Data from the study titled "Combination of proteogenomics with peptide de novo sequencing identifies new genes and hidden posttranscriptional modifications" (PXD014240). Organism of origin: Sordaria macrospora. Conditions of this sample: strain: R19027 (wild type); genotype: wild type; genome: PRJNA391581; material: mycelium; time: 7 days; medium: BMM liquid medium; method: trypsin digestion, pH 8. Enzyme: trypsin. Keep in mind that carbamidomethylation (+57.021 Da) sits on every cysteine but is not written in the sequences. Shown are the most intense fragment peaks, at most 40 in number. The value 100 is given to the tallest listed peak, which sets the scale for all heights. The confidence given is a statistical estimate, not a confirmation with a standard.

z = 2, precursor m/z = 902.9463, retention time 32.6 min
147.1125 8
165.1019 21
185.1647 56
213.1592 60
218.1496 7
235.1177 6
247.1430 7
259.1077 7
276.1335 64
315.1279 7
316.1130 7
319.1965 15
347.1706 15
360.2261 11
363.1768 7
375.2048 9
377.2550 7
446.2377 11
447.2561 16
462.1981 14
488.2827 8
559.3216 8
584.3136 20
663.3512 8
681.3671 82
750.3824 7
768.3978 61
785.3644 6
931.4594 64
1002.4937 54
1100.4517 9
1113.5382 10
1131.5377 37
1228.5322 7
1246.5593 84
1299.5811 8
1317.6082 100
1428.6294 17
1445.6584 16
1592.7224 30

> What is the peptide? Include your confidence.
#1 IVFQADEAYSPHQTAK - 0.99

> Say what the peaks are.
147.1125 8 y1
165.1019 21 ?
185.1647 56 a2
213.1592 60 b2
218.1496 7 y2
235.1177 6 int. PH
247.1430 7 int. VF
259.1077 7 ?
276.1335 64 int. FQ
315.1279 7 int. QAD
316.1130 7 int. ADE
319.1965 15 y3
347.1706 15 int. FQA
360.2261 11 b3
363.1768 7 int. PHQ
375.2048 9 ?
377.2550 7 ?
446.2377 11 int. VFQA
447.2561 16 y4
462.1981 14 int. FQAD
488.2827 8 b4
559.3216 8 b5
584.3136 20 y5
663.3512 8 y6-H2O
681.3671 82 y6
750.3824 7 y7-H2O
768.3978 61 y7
785.3644 6 b14-H2O(2+)
931.4594 64 y8
1002.4937 54 y9
1100.4517 9 ?
1113.5382 10 y10-H2O
1131.5377 37 y10
1228.5322 7 ?
1246.5593 84 y11
1299.5811 8 y12-H2O
1317.6082 100 y12
1428.6294 17 y13-NH3
1445.6584 16 y13
1592.7224 30 y14